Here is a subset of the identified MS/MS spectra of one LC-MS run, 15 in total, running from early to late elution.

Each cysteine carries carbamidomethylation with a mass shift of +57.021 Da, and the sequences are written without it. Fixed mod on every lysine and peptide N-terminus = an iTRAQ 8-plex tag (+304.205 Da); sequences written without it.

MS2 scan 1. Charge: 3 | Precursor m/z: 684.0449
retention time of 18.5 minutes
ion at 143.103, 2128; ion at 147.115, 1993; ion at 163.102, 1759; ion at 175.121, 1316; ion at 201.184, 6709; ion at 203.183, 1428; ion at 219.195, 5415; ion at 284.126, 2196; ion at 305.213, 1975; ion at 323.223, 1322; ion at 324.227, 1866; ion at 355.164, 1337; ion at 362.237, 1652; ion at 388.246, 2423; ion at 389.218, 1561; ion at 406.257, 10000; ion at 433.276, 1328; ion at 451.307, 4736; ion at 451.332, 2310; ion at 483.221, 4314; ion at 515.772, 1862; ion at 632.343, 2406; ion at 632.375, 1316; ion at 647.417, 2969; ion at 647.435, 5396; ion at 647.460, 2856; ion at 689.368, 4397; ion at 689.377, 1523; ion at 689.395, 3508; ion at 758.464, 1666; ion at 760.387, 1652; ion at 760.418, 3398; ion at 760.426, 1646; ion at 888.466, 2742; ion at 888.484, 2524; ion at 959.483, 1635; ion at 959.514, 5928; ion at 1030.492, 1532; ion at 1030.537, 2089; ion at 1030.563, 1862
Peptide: TPEGAQAALMEPVK, 0.99
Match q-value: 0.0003
Marked peaks:
* 305.213 = intact tag
* 324.227 = y3++
* 406.257 = b1
* 451.307 = y1
* 632.343 = b3
* 647.435 = y3
* 689.377 = b4
* 758.464 = y4-H2O
* 760.418 = b5
* 888.466 = b6
* 959.514 = b7
* 1030.537 = b8

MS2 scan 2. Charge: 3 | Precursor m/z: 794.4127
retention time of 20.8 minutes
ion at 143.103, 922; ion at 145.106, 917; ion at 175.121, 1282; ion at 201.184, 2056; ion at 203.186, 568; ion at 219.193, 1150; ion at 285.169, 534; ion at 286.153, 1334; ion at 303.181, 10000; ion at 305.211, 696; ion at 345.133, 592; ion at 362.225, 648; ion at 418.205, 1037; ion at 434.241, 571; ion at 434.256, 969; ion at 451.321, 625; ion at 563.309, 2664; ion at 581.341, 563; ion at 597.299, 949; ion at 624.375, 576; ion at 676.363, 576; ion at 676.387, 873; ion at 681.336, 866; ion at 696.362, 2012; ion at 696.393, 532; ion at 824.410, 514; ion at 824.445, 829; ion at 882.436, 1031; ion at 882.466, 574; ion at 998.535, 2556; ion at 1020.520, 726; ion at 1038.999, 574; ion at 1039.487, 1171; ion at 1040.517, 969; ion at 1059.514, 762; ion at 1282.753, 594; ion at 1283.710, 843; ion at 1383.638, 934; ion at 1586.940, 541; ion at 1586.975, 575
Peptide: GSNITGADFTDVPLRDDQR, 0.90
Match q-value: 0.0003
Marked peaks:
* 175.121 = y1
* 285.169 = y2-H2O
* 286.153 = y2-NH3
* 303.181 = y2
* 305.211 = intact tag
* 418.205 = y3
* 563.309 = b3
* 597.299 = internal PLRDD
* 676.387 = b4
* 681.336 = y11++
* 882.436 = y7-NH3
* 998.535 = y8
* 1020.520 = b8

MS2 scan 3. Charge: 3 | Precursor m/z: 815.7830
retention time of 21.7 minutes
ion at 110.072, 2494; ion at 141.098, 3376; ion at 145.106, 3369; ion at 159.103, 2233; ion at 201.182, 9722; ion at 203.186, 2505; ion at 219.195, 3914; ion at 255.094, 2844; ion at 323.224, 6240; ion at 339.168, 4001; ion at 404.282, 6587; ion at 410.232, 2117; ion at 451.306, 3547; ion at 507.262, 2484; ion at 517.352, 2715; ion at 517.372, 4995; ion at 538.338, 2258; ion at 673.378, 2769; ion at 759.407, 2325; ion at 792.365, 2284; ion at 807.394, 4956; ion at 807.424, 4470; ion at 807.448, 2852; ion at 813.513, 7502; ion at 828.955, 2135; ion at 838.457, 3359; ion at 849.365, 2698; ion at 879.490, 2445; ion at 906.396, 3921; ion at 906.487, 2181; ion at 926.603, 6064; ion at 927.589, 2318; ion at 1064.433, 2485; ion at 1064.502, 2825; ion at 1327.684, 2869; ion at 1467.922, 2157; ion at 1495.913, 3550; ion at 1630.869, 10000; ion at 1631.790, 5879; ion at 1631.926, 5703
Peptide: VLPQALPTASVASGGSGSTGGGNR, 0.90
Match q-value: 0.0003
Marked peaks:
* 404.282 = b1
* 517.372 = b2
* 792.365 = y9
* 813.513 = b5
* 849.365 = y10
* 906.396 = y11
* 926.603 = b6

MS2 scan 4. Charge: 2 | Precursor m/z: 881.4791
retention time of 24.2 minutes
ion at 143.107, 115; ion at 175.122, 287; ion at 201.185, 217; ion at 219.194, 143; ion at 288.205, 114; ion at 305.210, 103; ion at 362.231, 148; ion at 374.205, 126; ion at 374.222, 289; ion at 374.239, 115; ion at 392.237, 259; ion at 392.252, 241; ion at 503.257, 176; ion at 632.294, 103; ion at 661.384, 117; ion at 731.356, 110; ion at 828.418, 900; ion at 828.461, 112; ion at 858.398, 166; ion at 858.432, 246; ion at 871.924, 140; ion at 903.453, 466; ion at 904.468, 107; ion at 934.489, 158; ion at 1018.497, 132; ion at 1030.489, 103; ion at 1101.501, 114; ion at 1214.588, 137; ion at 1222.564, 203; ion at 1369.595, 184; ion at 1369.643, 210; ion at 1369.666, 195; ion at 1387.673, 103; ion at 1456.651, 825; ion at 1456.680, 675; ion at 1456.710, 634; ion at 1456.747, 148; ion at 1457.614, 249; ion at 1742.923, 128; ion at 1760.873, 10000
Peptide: GWLTGDGPQEELR, 0.90
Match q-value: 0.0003
Protein's organism: Arachis hypogaea
Marked peaks:
* 175.122 = y1
* 288.205 = y2
* 305.210 = intact tag
* 362.231 = b1
* 828.418 = y7
* 934.489 = b6
* 1101.501 = y10
* 1214.588 = y11
* 1456.710 = b11-H2O
Likely also present: SFGFDTAVEEAQR, 2+, precursor 880.96. Ions: y4 503.257, y5 632.294, b5 858.432, y8 903.453, y11 1222.564

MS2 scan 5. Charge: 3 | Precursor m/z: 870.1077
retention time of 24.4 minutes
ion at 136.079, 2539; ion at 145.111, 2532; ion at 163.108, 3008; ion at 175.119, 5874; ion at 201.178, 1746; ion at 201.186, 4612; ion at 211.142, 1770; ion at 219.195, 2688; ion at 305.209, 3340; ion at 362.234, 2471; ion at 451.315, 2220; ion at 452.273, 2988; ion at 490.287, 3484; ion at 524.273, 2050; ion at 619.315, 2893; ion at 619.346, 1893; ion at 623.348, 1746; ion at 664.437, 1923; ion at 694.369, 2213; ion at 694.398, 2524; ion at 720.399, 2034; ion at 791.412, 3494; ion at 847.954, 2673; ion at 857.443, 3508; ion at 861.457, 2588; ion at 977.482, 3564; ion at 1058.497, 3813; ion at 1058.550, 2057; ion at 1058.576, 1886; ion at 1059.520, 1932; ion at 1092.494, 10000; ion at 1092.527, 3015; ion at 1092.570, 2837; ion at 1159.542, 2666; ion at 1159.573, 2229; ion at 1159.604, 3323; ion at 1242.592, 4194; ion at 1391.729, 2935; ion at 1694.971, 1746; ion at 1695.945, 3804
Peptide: GQETAGEDPLM[Oxidation]TSNYAVSYVR, 0.99
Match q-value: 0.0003
Protein's organism: Arachis hypogaea
Marked peaks:
* 175.119 = y1
* 362.234 = b1
* 490.287 = b2
* 524.273 = y4
* 619.346 = b3
* 623.348 = y5
* 694.398 = y6
* 791.412 = b5
* 857.443 = y7
* 977.482 = b7
* 1092.527 = b8
* 1159.573 = y10

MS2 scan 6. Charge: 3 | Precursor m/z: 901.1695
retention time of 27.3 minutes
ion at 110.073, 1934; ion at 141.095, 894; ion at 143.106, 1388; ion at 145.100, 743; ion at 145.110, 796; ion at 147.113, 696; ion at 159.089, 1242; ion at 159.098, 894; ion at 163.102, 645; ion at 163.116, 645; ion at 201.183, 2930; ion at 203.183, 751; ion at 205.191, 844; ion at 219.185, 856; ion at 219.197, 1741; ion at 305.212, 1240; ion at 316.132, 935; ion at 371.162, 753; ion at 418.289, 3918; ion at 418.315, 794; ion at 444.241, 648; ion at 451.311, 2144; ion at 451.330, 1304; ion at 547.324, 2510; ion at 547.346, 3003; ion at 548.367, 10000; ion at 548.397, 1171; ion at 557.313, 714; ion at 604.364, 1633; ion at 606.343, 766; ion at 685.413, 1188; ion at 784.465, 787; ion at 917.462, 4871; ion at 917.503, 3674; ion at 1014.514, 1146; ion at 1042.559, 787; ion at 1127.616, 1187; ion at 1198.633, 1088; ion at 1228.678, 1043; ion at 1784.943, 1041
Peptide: IEGPTDPLASSTWEEVHPK, 0.90
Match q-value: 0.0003
Marked peaks:
* 110.073 = imm H
* 159.089 = imm W
* 305.212 = intact tag
* 418.289 = b1
* 451.311 = y1
* 547.346 = b2
* 548.367 = y2
* 604.364 = b3
* 784.465 = b5-H2O
* 917.503 = b6
* 1127.616 = b8
* 1228.678 = y7
* 1784.943 = y13

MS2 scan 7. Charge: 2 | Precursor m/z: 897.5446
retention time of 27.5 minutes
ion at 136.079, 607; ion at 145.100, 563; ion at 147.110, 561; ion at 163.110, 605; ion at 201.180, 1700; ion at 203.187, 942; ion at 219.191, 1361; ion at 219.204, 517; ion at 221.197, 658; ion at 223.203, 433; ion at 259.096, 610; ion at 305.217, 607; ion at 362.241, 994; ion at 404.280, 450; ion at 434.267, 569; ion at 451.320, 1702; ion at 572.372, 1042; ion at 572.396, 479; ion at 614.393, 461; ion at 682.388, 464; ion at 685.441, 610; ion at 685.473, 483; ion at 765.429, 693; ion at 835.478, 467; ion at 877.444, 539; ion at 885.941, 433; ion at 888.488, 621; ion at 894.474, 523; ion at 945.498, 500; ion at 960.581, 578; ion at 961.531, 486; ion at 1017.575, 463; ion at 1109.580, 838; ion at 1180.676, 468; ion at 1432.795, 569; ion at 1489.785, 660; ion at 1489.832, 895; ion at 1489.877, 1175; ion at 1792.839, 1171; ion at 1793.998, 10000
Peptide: GPIIFQGYYK, 0.99
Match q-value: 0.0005
Marked peaks:
* 451.320 = y1
* 572.372 = b3
* 614.393 = y2
* 945.498 = y5-NH3
* 960.581 = b6
* 1109.580 = y6
* 1180.676 = b8
* 1432.795 = y9

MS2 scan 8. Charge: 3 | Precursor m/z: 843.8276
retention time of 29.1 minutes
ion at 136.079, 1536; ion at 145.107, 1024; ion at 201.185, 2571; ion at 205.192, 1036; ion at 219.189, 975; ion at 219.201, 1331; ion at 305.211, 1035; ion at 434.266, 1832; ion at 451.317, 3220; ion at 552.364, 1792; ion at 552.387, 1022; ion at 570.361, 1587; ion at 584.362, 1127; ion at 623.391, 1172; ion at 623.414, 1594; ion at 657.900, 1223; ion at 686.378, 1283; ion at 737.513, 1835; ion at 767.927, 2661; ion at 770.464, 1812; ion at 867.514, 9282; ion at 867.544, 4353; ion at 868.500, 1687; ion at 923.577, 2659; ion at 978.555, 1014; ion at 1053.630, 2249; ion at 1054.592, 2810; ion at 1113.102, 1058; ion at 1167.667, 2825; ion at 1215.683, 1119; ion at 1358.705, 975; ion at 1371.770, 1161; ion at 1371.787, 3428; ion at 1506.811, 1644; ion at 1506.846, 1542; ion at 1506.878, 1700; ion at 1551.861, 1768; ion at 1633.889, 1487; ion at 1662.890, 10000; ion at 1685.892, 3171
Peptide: KGEMIFGYQPFATK, 0.95
Marked peaks:
* 305.211 = intact tag
* 434.266 = y5++
* 451.317 = y1
* 552.364 = y2
* 584.362 = b5++
* 623.414 = y3
* 657.900 = b6++
* 737.513 = b1
* 767.927 = b8++
* 770.464 = y4
* 867.514 = y5
* 923.577 = b3
* 978.555 = y6-NH3
* 1215.683 = y8
* 1371.787 = b7
* 1662.890 = b9

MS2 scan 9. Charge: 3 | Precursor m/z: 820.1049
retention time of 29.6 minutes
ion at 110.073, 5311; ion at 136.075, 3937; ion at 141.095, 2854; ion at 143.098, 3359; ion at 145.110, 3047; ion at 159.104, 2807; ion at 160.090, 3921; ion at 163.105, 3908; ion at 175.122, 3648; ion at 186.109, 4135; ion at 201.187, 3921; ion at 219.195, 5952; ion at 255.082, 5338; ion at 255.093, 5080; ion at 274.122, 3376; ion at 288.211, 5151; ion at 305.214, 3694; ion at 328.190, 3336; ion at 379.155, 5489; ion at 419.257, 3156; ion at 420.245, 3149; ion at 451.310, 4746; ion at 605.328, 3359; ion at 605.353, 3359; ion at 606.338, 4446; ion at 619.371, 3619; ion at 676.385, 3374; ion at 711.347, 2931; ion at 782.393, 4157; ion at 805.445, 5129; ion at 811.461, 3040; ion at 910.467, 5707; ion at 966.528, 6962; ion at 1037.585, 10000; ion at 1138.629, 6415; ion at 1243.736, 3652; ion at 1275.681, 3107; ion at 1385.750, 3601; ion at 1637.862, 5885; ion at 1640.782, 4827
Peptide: NTVGQYESHTAFTLPGLYR, 0.90
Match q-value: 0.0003
Marked peaks:
* 110.073 = imm H
* 136.075 = imm Y
* 175.122 = y1
* 305.214 = intact tag
* 419.257 = b1
* 619.371 = b3
* 676.385 = b4
* 711.347 = b10++
* 966.528 = y8
* 1037.585 = y9
* 1138.629 = y10
* 1275.681 = y11

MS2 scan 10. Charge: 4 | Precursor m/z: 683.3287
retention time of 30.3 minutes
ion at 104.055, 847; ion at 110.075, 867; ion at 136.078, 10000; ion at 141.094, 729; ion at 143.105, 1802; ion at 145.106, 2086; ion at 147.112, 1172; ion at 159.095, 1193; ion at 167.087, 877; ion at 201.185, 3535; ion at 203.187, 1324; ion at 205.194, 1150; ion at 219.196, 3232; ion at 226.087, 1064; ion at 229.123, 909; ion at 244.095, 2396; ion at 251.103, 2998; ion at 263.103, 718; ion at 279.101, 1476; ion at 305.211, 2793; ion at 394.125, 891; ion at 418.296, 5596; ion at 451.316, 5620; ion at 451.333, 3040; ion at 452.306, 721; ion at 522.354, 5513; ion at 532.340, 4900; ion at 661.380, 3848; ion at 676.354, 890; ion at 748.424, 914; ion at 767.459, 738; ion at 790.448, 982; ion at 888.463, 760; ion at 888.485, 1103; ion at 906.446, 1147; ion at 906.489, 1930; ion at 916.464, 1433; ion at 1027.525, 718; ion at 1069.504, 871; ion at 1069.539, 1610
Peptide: LNESTGYIDYDQMENMAK, 0.99
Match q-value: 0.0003
Marked peaks:
* 104.055 = imm M
* 136.078 = imm Y
* 305.211 = intact tag
* 394.125 = internal DYD
* 418.296 = b1
* 451.316 = y1
* 522.354 = y2
* 532.340 = b2
* 661.380 = b3
* 748.424 = b4
* 888.463 = b6-H2O
* 906.489 = b6
* 1027.525 = y6
* 1069.539 = b7

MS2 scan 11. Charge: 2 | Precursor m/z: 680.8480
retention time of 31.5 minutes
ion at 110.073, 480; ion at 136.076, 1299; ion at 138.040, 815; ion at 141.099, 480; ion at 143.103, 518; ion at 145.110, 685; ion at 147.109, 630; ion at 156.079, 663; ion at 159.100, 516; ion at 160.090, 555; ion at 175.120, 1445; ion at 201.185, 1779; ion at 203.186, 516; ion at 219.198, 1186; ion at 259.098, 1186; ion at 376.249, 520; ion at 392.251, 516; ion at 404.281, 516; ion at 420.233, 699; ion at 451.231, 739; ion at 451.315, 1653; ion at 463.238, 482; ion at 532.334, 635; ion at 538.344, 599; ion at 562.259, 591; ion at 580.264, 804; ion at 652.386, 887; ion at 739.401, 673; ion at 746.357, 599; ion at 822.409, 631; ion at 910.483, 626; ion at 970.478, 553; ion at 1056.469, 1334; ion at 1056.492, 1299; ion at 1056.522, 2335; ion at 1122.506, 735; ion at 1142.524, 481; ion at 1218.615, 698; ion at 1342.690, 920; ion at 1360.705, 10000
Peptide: SFLEEFER, 0.90
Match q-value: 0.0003
Marked peaks:
* 175.120 = y1
* 392.251 = b1
* 451.231 = y3
* 562.259 = y4-H2O
* 580.264 = y4
* 652.386 = b3
* 822.409 = y6
* 910.483 = b5
* 1360.705 = prec

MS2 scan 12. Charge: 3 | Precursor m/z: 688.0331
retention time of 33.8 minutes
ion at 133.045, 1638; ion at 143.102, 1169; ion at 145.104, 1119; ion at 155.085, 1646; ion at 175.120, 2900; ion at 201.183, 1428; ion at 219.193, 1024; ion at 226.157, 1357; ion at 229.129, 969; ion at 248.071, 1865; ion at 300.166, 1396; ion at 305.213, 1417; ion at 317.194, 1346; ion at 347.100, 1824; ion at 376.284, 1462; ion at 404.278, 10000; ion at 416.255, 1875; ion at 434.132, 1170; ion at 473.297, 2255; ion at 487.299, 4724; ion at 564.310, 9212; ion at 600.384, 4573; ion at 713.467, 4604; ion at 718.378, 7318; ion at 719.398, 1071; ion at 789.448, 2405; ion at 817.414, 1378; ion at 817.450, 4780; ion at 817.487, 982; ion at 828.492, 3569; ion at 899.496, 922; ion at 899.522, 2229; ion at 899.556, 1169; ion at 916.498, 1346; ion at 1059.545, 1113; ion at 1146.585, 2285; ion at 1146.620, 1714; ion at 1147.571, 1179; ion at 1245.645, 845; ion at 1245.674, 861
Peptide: VCPGVVSCADILAVAAR, 0.99
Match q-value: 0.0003
Marked peaks:
* 175.120 = y1
* 229.129 = y2-NH3
* 248.071 = internal SC
* 300.166 = y3-NH3
* 305.213 = intact tag
* 317.194 = y3
* 347.100 = internal CAD
* 376.284 = a1
* 404.278 = b1
* 416.255 = y4
* 434.132 = internal SCAD
* 487.299 = y5
* 564.310 = b2
* 600.384 = y6
* 713.467 = y7
* 718.378 = b4
* 817.450 = b5
* 828.492 = y8
* 899.522 = y9
* 1059.545 = y10
* 1146.585 = y11
* 1245.674 = y12

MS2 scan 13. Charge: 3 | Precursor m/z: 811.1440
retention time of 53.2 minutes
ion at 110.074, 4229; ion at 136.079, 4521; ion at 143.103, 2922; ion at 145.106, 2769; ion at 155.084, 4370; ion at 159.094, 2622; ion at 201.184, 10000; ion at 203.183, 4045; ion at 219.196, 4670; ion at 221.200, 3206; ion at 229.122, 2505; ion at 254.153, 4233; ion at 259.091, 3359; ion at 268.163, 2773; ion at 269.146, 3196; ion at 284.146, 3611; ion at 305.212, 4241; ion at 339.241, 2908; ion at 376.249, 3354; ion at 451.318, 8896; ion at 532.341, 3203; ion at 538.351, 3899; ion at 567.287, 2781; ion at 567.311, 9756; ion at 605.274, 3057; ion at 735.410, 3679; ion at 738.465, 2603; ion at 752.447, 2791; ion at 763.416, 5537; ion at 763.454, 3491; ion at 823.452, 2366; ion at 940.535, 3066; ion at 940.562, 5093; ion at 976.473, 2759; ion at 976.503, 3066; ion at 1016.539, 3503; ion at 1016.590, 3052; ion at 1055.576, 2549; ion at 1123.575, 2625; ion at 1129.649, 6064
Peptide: FDPVPVGIPGIVIADVSK, 0.90
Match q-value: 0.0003
Marked peaks:
* 305.212 = intact tag
* 451.318 = y1
* 538.351 = y2
* 567.311 = b2
* 735.410 = y4-NH3
* 752.447 = y4
* 763.416 = b4
* 1016.590 = b7
* 1129.649 = b8

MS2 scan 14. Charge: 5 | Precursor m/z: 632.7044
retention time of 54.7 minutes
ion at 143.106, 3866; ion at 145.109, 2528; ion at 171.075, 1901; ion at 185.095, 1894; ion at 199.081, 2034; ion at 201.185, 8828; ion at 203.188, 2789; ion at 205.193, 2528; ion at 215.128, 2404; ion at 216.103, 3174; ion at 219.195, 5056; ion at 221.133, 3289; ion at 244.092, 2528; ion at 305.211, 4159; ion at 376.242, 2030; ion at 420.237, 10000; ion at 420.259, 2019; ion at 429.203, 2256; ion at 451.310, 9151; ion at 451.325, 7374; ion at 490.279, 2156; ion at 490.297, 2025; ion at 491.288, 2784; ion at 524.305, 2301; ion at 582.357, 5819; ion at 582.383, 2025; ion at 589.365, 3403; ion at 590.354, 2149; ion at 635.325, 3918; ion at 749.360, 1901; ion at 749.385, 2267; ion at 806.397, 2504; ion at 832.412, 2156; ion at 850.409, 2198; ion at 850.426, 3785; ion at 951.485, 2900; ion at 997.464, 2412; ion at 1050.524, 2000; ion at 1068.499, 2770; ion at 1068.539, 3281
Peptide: DSQNTFAMLTTFNEVDMTNLMK, 0.90
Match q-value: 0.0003
Marked peaks:
* 420.237 = b1
* 451.325 = y1
* 582.357 = y2
* 635.325 = b3
* 749.385 = b4
* 832.412 = b5-H2O
* 850.426 = b5
* 1050.524 = b7-H2O
* 1068.539 = b7

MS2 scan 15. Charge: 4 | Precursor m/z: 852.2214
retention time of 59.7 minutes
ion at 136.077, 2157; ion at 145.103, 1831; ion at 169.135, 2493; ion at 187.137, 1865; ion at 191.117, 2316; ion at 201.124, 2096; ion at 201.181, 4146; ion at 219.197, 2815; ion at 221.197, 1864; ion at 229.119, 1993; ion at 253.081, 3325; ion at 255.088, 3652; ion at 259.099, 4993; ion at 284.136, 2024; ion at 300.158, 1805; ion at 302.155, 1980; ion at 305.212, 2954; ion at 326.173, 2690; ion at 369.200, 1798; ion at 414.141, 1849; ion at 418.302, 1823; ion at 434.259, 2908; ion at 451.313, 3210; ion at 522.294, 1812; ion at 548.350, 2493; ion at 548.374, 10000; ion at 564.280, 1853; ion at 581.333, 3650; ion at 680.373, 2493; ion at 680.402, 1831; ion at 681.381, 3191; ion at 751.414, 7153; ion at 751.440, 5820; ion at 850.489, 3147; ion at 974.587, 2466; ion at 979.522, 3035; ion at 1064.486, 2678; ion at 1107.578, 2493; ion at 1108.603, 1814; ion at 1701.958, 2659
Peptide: EFVAVEQPVEAFTNILFSSGTTGEPK, 0.90
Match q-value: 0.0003
Protein's organism: Arachis hypogaea
Marked peaks:
* 300.158 = internal AVE
* 305.212 = intact tag
* 326.173 = internal PVE
* 434.259 = b1
* 451.313 = y1
* 548.374 = y2
* 581.333 = b2
* 680.402 = b3
* 751.440 = b4
* 850.489 = b5
* 979.522 = b6
* 1107.578 = b7

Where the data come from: The specimen is from Arachis hypogaea. Experimental condition: run type: fraction series; material: shell; extract: high-pH reversed-phase peptide fraction; itraq channels: mixed treatment conditions. Proteins were cut into peptides with trypsin. MS instrument: TripleTOF 5600.